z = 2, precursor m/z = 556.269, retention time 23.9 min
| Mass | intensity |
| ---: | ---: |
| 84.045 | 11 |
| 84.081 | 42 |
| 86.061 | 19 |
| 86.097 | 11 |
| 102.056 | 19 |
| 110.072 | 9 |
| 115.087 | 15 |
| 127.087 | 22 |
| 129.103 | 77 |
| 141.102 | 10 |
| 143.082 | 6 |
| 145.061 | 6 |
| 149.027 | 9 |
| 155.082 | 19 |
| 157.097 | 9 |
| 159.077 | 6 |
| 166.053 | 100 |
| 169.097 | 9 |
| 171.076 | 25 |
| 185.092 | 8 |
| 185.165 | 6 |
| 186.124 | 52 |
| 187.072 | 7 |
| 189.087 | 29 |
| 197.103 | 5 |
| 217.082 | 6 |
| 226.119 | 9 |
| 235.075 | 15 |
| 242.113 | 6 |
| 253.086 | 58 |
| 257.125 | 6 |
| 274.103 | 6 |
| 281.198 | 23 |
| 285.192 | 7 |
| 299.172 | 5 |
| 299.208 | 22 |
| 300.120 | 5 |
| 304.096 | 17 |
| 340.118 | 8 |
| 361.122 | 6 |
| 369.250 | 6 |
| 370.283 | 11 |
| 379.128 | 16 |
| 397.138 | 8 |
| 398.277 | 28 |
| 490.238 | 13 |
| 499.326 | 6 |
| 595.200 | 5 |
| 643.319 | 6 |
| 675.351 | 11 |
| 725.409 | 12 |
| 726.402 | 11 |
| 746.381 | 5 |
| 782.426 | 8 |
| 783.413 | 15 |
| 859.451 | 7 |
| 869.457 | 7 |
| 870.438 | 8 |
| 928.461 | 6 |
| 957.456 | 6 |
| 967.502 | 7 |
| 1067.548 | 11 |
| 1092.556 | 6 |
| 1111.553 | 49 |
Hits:
1. GKIVTSEGSSM(+15.99) | almost certain, 99%
Chemical formula: C44H78N12O19S
Theoretical neutral mass: 1110.5227 Da
Cleavages seen: 8 of 10
Protein match: Collagen alpha-1(XVII) chain (COL17A1, Q9UMD9)
Position in protein: 806-816
Taxon: Homo sapiens
Order not fixed by the main ion series: G1-K2, S6-E7
Explained peaks: 166.05 (y1) | 253.09 (y2) | 186.12 (b2) | 84.08 (K-NH3 immonium) | 189.09 (y2-CH4SO) | 398.28 (b4) | 281.20 (b3-H2O) | 299.21 (b3) | 102.06 (E immonium) | 379.13 (y4-H2O) | 235.08 (y2-H2O) | 370.28 (a4) | 84.05 (E-H2O immonium) | 86.10 (L/I immonium) | 169.10 (b2-NH3) | 397.14 (y4) | 340.12 (y3) | 859.45 (b9) | 274.10 (internal-SEG) | 499.33 (b5) | 595.20 (y6-H2O)

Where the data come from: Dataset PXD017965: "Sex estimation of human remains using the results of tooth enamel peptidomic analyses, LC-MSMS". Sample source (organism): Homo sapiens. Conditions of this sample: material: tooth enamel (archaeological remains). Which protease was used? None; the peptides were measured undigested. Instrument | Q Exactive.